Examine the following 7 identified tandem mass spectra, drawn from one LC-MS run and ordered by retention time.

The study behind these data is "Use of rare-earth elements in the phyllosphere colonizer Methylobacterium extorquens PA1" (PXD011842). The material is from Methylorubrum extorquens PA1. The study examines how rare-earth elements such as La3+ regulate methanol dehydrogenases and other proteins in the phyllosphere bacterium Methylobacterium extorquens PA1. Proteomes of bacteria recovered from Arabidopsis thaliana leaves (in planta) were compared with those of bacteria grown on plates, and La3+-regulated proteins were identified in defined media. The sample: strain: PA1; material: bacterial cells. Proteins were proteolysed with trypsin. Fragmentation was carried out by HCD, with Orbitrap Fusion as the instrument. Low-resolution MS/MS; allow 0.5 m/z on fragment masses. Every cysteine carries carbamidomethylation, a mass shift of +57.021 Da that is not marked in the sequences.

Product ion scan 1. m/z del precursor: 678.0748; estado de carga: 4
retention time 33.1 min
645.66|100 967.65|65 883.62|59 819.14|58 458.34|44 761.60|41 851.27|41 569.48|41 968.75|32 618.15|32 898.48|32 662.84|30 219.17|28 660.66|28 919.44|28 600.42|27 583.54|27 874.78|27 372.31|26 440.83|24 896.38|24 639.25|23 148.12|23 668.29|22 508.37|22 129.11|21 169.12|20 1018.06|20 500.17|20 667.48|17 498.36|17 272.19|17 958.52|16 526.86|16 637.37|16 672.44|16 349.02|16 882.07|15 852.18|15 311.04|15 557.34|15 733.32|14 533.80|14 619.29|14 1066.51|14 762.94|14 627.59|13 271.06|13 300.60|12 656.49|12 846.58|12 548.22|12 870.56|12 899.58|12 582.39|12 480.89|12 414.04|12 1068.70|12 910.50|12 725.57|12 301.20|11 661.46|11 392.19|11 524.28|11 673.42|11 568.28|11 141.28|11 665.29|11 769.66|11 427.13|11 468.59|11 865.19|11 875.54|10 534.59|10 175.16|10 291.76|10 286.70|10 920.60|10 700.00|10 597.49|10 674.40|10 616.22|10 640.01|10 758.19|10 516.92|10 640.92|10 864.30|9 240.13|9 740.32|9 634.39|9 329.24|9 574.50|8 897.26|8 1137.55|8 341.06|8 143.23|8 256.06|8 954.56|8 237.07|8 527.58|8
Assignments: 175.16 is y1 +R, 668.29 is y5, 618.15 is y10 2+, 761.60 is y13 2+ +GMV, 819.14 is y14 2+ +N(deam), 883.62 is y15 2+ +E, 967.65 is y17 2+ +PA, 645.66 is y17 3+, 1018.06 is y18 2+ +T, 1068.70 is y19 2+ +T, 851.27 is y23 3+, 256.06 is b3 +GTP
Sequences that fit:
1. GTPASCTTPAEN(deam)GMVVHTQTDKLHR (0.95)
Modified residues: deamidation on N12
Precursor error: +2.0 ppm
Matched intensity: 26%
Residues the ladder does not order: G1-T2, A4-C6, P9-A10, G13-V15, V16-T20, D21-H24

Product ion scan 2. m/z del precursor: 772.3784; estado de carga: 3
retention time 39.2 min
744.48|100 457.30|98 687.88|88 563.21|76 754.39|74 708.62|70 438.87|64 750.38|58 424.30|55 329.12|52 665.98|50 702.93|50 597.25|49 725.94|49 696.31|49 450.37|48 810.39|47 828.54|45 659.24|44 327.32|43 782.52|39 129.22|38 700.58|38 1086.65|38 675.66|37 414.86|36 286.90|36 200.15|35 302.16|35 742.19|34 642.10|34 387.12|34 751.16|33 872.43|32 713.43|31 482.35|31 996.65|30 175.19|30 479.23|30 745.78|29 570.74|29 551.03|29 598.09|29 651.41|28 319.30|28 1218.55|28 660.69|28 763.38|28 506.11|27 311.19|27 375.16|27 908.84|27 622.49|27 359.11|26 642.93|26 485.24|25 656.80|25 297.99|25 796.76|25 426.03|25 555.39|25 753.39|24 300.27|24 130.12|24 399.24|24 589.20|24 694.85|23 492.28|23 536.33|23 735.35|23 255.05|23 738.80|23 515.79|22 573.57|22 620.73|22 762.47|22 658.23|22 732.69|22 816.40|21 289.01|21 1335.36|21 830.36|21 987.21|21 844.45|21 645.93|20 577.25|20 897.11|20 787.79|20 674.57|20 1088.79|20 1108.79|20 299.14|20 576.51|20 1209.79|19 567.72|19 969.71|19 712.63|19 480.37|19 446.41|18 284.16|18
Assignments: 457.30 is y5, 744.48 is y8 +GET, 872.43 is y10 +GA, 1088.79 is y12 +TD, 828.54 is b8, 414.86 is b8 2+, 996.65 is b10 +PA, 750.38 is b15 2+, 129.22 is y1-H2O, 200.15 is y2-H2O
Sequences that fit:
1. EGSVRIDAPAETTDGAGETPAAAK picked at isotope +1 (0.98)
Modified residues: none
Matched intensity: 15%
Residues the ladder does not order: E1-A8, P9-A10, E11-T12, T13-D14, G17-T19, P20-K24

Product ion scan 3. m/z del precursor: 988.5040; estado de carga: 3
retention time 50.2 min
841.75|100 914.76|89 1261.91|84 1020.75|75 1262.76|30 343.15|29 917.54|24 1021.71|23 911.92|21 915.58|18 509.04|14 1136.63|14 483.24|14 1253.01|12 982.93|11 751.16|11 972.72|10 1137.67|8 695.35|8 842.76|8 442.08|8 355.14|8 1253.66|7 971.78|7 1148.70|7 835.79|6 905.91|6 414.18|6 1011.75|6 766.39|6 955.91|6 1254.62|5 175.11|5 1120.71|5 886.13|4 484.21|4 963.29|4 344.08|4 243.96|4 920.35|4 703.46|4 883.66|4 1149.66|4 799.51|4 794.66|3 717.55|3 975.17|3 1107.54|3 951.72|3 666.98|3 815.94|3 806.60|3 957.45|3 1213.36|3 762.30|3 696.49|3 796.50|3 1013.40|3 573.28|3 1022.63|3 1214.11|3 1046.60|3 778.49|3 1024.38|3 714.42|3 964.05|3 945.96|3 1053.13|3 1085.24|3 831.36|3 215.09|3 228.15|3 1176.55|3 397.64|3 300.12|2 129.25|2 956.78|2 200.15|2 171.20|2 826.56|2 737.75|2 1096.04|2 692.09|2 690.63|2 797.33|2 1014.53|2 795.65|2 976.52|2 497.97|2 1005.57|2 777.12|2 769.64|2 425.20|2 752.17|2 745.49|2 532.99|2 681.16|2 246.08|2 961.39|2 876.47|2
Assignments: 175.11 is y1 +R, 246.08 is y2 +A, 509.04 is y9 2+, 751.16 is y15 2+, 886.13 is y18 2+ +AAQ, 914.76 is y19 2+ +G, 1020.75 is y21 2+ +PN(deam), 1148.70 is y24 2+ +GAK, 1261.91 is y26 2+ +PE, 841.75 is y26 3+, 215.09 is b2 +VD, 343.15 is b3 +Q, 796.50 is b8, 1136.63 is b11 +KPN(deam), 1253.01 is y26-H2O 2+ or y26-NH3 2+, 982.93 is precursor-H2O 3+, 1137.67 is b11 iso1
Sequences that fit:
1. VDQVPEGAKPN(deam)GAAQPAGSGDRVFASPLAR (0.95)
Modified residues: deamidation on N11
Precursor error: +0.2 ppm
Matched intensity: 54%
Residues the ladder does not order: V1-D2, P5-E6, G7-A8, P10-N11, A13-Q15, P16-D21, R22-L28

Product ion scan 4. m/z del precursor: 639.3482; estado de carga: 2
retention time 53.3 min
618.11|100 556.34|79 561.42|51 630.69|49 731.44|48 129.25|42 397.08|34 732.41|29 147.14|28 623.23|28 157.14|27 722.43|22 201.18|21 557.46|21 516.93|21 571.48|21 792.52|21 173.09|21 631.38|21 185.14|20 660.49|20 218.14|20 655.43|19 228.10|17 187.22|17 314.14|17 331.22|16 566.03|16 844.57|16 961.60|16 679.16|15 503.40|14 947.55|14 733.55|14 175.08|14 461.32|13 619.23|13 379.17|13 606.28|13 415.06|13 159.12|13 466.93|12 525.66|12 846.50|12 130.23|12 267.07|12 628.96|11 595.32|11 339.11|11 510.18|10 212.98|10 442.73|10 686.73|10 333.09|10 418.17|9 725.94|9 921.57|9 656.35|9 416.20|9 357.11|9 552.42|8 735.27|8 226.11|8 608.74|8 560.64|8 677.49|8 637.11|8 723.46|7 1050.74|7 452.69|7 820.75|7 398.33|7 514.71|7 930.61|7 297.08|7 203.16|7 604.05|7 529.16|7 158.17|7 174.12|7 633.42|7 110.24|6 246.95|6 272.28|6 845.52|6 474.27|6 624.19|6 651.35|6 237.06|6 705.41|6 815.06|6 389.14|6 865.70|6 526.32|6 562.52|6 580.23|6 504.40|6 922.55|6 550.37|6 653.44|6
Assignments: 147.14 is y1 +K, 218.14 is y2 +A, 331.22 is y3 +L, 556.34 is y5 +PQ, 655.43 is y6 +V, 792.52 is y7 +H, 397.08 is y7 2+, 921.57 is y8 +E, 461.32 is y8 2+, 561.42 is y10 2+ +AE, 157.14 is b1 +(carb)-I, 228.10 is b2 +A, 357.11 is b3 +E, 623.23 is b5 +EH, 722.43 is b6 +V, 947.55 is b8 +PQ, 201.18 is y2-NH3, 339.11 is b3-H2O, 595.32 is a5, 129.25 is a1 or y1-H2O, 630.69 is precursor-H2O 2+, 557.46 is y5 iso1, 624.19 is b5 iso1, 656.35 is y6 iso1, 723.46 is b6 iso1, 922.55 is y8 iso1
Sequences that fit:
1. (carb)-IAEEHVPQLAK (0.85)
Modified residues: carbamylation on the N-terminus
Precursor error: +3.4 ppm
Matched intensity: 40%
Residues the ladder does not order: P7-Q8

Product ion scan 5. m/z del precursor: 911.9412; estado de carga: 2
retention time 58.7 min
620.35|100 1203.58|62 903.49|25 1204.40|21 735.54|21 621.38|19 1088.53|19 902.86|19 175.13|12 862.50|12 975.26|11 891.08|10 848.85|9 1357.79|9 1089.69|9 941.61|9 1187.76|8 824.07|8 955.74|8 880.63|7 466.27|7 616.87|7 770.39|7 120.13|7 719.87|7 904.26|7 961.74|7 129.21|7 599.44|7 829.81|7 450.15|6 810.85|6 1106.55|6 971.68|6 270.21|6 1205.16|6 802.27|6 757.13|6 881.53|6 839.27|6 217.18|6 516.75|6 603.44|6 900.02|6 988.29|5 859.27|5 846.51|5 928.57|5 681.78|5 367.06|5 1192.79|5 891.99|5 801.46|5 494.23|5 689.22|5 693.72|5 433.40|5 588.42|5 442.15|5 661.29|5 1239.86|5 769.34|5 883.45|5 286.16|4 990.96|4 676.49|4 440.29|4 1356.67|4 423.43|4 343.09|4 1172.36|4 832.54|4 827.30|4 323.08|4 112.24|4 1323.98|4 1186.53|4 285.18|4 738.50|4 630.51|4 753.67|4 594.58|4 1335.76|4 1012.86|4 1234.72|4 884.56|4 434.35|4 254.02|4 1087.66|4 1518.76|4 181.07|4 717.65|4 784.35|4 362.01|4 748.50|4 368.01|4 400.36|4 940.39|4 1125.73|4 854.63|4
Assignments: 175.13 is y1 +R, 450.15 is y3 +FQ, 620.35 is y5 +GI, 735.54 is y6 +N(deam), 862.50 is b7, 975.26 is b8 +I, 1088.53 is b9 +I, 1203.58 is b10 +N(deam), 285.18 is y2-H2O, 286.16 is y2-NH3, 603.44 is y5-NH3, 1186.53 is b10-NH3, 1356.67 is b12-NH3, 902.86 is precursor-H2O 2+, 120.13 is imm F, 621.38 is y5 iso1, 1089.69 is b9 iso1, 1204.40 is b10 iso1
Sequences that fit:
1. MNSEERDIIN(deam)GIFQR (0.99)
Modified residues: deamidation on N10
Precursor error: -0.1 ppm
Matched intensity: 43%
Residues the ladder does not order: M1-D7, G11-I12, F13-Q14

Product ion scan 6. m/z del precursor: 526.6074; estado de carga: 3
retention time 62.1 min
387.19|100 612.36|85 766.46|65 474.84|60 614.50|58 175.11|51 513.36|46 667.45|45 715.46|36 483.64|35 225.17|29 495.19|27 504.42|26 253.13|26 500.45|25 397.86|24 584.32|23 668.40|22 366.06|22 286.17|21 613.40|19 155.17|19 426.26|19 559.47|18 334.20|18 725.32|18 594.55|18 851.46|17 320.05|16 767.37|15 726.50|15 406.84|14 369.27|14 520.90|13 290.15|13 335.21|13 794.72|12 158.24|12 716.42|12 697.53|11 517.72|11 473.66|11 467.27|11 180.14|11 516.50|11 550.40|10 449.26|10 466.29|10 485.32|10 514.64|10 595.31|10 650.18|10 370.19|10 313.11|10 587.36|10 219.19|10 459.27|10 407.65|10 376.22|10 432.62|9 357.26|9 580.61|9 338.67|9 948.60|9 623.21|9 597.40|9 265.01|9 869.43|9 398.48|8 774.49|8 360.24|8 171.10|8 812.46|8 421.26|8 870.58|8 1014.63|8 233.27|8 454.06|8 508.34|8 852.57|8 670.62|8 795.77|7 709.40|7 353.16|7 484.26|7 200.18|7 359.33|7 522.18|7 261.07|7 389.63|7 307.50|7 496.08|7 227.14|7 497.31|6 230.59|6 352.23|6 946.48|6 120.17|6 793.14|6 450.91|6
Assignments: 175.11 is y1 +R, 290.15 is y2 +D, 387.19 is y3 +P, 500.45 is y4 +I, 614.50 is y5 +N, 715.46 is y6 +T, 812.46 is y7 +P, 406.84 is y7 2+, 869.43 is y8 +G, 483.64 is y9 2+ +P, 253.13 is b2 +N(deam)H, 513.36 is b4 +LF, 612.36 is b5 +V, 709.40 is b6 +P, 766.46 is b7 +G, 432.62 is b8 2+ +P, 369.27 is y3-H2O, 495.19 is b4-H2O, 946.48 is b9-H2O, 225.17 is a2, 520.90 is precursor-H2O 3+, 120.17 is imm F, 496.08 is b4-H2O iso1, 613.40 is b5 iso1, 716.42 is y6 iso1, 767.37 is b7 iso1
Sequences that fit:
1. N(deam)HLFVPGPTNIPDR (0.98)
Modified residues: deamidation on N1
Precursor error: +0.4 ppm
Matched intensity: 45%
Residues the ladder does not order: N1-H2, L3-F4

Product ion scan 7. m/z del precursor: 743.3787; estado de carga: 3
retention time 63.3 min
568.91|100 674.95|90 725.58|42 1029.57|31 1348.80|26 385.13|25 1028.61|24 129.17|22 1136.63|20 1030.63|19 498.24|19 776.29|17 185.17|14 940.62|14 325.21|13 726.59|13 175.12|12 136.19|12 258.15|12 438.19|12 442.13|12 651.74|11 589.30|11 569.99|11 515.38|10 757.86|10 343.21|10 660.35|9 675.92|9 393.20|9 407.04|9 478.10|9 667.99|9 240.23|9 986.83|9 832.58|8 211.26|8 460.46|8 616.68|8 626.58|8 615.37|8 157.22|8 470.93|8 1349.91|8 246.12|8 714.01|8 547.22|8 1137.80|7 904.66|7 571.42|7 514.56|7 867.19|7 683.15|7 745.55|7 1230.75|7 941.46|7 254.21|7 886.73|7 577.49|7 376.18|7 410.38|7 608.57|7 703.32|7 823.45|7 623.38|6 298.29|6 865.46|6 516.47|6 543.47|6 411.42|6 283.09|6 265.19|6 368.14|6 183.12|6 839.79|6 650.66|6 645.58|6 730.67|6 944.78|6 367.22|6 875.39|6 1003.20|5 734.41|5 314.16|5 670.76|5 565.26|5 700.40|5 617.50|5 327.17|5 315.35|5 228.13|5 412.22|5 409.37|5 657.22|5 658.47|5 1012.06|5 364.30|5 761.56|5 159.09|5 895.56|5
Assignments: 175.12 is y1 +R, 246.12 is y2 +A, 460.46 is y4 +TL, 589.30 is y5 +E, 940.62 is y8 +TLH, 1136.63 is y10 +PV, 568.91 is y10 2+, 626.58 is y11 2+ +D, 1348.80 is y12 +P, 674.95 is y12 2+, 725.58 is y13 2+ +T, 776.29 is y14 2+ +T, 832.58 is y15 2+ +L, 904.66 is y17 2+ +GS, 129.17 is b2 +GA, 258.15 is b3 +Q(deam), 211.26 is b4 2+ +Y, 565.26 is b6 +GS, 571.42 is y5-H2O, 547.22 is b6-H2O, 660.35 is b7-H2O, 393.20 is a4, 478.10 is b5 or y13-H2O 3+, 136.19 is imm Y, 941.46 is y8 iso1, 1137.80 is y10 iso1, 1349.91 is y12 iso1
Sequences that fit:
1. GAQ(deam)YGSLTTPDPVTLHETLAR (0.90)
Modified residues: deamidation on Q3
Precursor error: +1.0 ppm
Matched intensity: 45%
Residues the ladder does not order: G1-A2, G5-S6, P12-V13, T14-H16, T18-L19